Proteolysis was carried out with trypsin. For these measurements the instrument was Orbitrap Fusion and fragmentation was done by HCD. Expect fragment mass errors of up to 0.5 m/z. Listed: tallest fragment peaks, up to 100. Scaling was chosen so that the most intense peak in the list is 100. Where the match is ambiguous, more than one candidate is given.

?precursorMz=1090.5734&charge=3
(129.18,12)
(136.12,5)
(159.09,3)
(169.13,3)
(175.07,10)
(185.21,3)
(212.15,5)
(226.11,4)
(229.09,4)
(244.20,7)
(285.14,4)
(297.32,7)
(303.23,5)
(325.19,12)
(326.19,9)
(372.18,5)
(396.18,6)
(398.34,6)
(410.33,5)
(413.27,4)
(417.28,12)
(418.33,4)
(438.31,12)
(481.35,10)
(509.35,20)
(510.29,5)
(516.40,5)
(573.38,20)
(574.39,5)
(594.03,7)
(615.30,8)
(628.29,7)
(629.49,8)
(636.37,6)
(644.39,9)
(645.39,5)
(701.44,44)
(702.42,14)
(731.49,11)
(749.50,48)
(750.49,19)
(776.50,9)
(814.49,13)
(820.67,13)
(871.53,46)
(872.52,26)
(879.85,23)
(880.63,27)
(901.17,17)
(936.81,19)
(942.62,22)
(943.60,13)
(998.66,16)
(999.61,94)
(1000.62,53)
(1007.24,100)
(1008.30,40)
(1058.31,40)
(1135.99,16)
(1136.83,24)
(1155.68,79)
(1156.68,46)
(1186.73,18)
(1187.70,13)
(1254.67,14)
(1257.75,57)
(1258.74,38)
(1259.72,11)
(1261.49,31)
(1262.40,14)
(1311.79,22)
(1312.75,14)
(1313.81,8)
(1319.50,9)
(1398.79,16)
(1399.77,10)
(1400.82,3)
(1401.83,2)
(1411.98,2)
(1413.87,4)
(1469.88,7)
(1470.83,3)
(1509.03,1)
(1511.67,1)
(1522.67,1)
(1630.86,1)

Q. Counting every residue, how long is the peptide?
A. A total of 35 residues.

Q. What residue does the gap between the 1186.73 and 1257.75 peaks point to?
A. The spacing comes out at 71.02. That corresponds to alanine (A), residue mass 71.04.

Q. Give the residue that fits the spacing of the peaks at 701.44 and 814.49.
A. The gap is 113.05, which matches leucine or isoleucine (L/I), residue mass 113.08.

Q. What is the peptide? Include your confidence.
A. KDKYTLPGGLLAPGGNSMASGVGVGAGLGAGVNQR [98%]

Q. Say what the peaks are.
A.
imm. Y	136.12
y1	175.07
b2-H2O	226.11
b2	244.20
y2-H2O	285.14
y2	303.23
b3	372.18
y3	417.28
y3 isotope	418.33
y4	516.40
y5	573.38
y5 isotope	574.39
b11^2	594.03
b12^2	629.49
b5	636.37
y6	644.39
y6 isotope	645.39
y7	701.44
y7 isotope	702.42
b6-H2O	731.49
b6	749.50
b6 isotope	750.49
y8	814.49
y9	871.53
y9 isotope	872.52
b18^2	901.17
b19^2	936.81
y10	942.62
y11	999.61
y11 isotope	1000.62
y23^2	1007.24
b22^2	1058.31
b24^2	1135.99
y13	1155.68
y13 isotope	1156.68
b11	1186.73
b11 isotope	1187.70
y14	1254.67
b12	1257.75
b12 isotope	1258.74
y29^2	1261.49
y15	1311.79
y15 isotope	1312.75
y16	1398.79
y16 isotope	1399.77
b14	1411.98
y17	1469.88
y17 isotope	1470.83

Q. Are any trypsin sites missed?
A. The missed-cleavage count is 2, with no cut after K1 and K3.

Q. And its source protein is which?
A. SRY (sex determining region Y)-box 2 (Sox2, Q60I23), residues 124 to 158.

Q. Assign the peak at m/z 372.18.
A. At m/z 372.18 the ion is b3, which denotes the first 3 residues (KDK), charge 1+.

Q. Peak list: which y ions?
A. y1, y2, y3, y4, y5, y6, y7, y8, y9, y10, y11, y13, y14, y15, y16, y17, y23 and y29.